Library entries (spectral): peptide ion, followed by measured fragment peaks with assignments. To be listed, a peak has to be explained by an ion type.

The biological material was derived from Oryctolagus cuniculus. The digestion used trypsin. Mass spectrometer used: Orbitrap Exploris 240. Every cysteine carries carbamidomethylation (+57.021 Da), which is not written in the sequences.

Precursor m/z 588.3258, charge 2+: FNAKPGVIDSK
1) 120.081(979) imm. F
2) 129.102(999) y(1)-H2O
3) 130.086(253) y(1)-NH3
4) 147.113(305) y(1)
5) 216.135(53) y(2)-H2O
6) 234.146(279) y(2)
7) 245.092(63) b(2)-NH3
8) 254.150(144) int(PGV)
9) 262.118(316) b(2)
10) 333.151(77) b(3)
11) 349.171(138) y(3)
12) 367.234(53) int(PGVI)
13) 461.246(123) b(4)
14) 462.256(117) y(4)
15) 482.262(164) int(PGVID)
16) 618.345(48) y(6)
17) 697.388(63) y(7)-H2O
18) 715.399(571) y(7)
19) 843.503(78) y(8)
20) 914.534(62) y(9)
P(correct): 99%

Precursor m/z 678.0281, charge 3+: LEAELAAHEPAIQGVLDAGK
1) 110.071(683) imm. H
2) 129.102(560) y(1)-H2O
3) 130.086(163) y(1)-NH3
4) 147.113(280) y(1)
5) 186.124(69) y(2)-H2O
6) 187.111(75) y(2)-NH3
7) 204.135(199) y(2)
8) 215.139(999) a(2)
9) 243.134(642) b(2)
10) 275.172(293) y(3)
11) 280.141(71) int(AAH)
12) 282.182(110) int(PAI)
13) 314.171(184) b(3)
14) 338.146(107) int(AHE)
15) 385.212(111) y(8)-H2O++
16) 390.200(179) y(4)
17) 409.182(114) int(AAHE)
18) 503.285(201) y(5)
19) 522.273(105) b(10)-H2O++
20) 602.361(85) y(6)
21) 659.379(381) y(7)
22) 667.863(69) y(13)++
23) 770.410(187) y(8)-NH3
24) 787.435(166) y(8)
25) 795.446(80) y(16)++
26) 895.487(148) y(18)++
27) 900.536(72) y(9)
28) 964.479(134) b(9)
29) 1068.610(557) y(11)
30) 1132.568(191) b(11)
31) 1197.654(123) y(12)
32) 1334.712(69) y(13)
P(correct): 99%

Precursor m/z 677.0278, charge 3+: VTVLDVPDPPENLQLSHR
1) 110.071(144) imm. H
2) 173.129(164) a(2)
3) 175.119(145) y(1)
4) 183.113(157) b(2)-H2O
5) 201.123(168) b(2)
6) 282.181(180) b(3)-H2O
7) 300.192(30) b(3)
8) 328.188(125) int(VLD)
9) 399.206(42) y(3)
10) 429.237(37) int(TVLD)
11) 510.294(31) b(5)-H2O
12) 512.294(46) y(4)
13) 528.309(30) b(5)
14) 547.293(143) y(9)++
15) 587.310(62) y(10)-NH3++
16) 595.818(999) y(10)++
17) 640.354(55) y(5)
18) 701.859(58) y(12)++
19) 753.438(35) y(6)
20) 856.453(67) y(15)-H2O++
21) 867.483(57) y(7)
22) 996.527(46) y(8)
23) 1093.575(197) y(9)
24) 1190.628(236) y(10)
25) 1402.715(40) y(12)
P(correct): 99%

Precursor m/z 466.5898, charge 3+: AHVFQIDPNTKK
1) 110.071(744) imm. H
2) 120.081(999) imm. F
3) 129.102(797) y(1)-H2O
4) 130.086(206) y(1)-NH3
5) 147.113(304) y(1)
6) 181.109(77) a(2)
7) 185.091(99) int(DP-CO)
8) 201.122(142) int(ID-CO)
9) 209.104(679) b(2)
10) 212.103(176) int(PN)
11) 212.140(52) int(TK-H2O)
12) 213.089(61) int(DP)
13) 216.098(48) int(NT)
14) 229.117(111) int(ID)
15) 230.151(139) int(TK)
16) 237.134(62) int(HV)
17) 275.209(102) y(2)
18) 294.179(196) y(5)++
19) 308.172(570) b(3)
20) 313.149(135) int(PNT)
21) 376.256(92) y(3)
22) 427.246(57) a(4)
23) 441.244(76) int(PNTK)
24) 455.241(247) b(4)
25) 472.267(220) y(8)++
26) 490.300(142) y(4)
27) 570.330(50) y(5)-NH3
28) 583.299(337) b(5)
29) 587.352(530) y(5)
30) 679.351(45) b(6)-NH3
P(correct): 99%

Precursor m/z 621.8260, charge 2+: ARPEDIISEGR
1) 112.087(185) imm. R-NH3
2) 129.114(61) imm. R
3) 158.092(254) y(1)-NH3
4) 175.119(581) y(1)
5) 211.119(805) b(2)-NH3
6) 215.114(133) y(2)-NH3
7) 228.147(349) b(2)
8) 232.141(548) y(2)
9) 308.171(145) b(3)-NH3
10) 342.128(154) int(PED)
11) 448.210(157) y(4)
12) 454.242(77) b(4)
13) 455.216(95) int(PEDI)
14) 508.253(213) y(9)++
15) 561.302(140) y(5)
16) 569.270(447) b(5)
17) 577.792(92) y(10)-NH3++
18) 586.301(70) y(10)++
19) 612.820(78) precursor-H2O++
20) 674.385(498) y(6)
21) 682.353(176) b(6)
22) 767.442(61) a(7)
23) 789.408(291) y(7)
24) 795.429(113) b(7)
25) 918.465(130) y(8)
26) 983.520(203) a(9)
27) 997.495(65) y(9)-H2O
28) 1011.516(253) b(9)
29) 1015.506(999) y(9)
P(correct): 99%

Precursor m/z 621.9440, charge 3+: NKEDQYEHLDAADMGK
1) 110.071(451) imm. H
2) 129.102(999) y(1)-H2O
3) 130.086(255) y(1)-NH3
4) 136.076(229) imm. Y
5) 147.113(436) y(1)
6) 186.124(74) y(2)-H2O
7) 187.107(48) y(2)-NH3
8) 204.134(249) y(2)
9) 226.119(103) b(2)-NH3
10) 243.145(46) b(2)
11) 258.109(36) int(DAA)
12) 335.175(202) y(3)
13) 372.189(34) b(3)
14) 450.201(51) y(4)
15) 479.225(59) y(9)++
16) 592.279(77) y(6)
17) 628.268(37) b(10)-NH3++
18) 707.305(145) y(7)
19) 746.823(32) y(13)++
20) 820.389(123) y(8)
21) 907.375(38) b(7)
22) 957.448(74) y(9)
23) 1086.497(39) y(10)
P(correct): 99%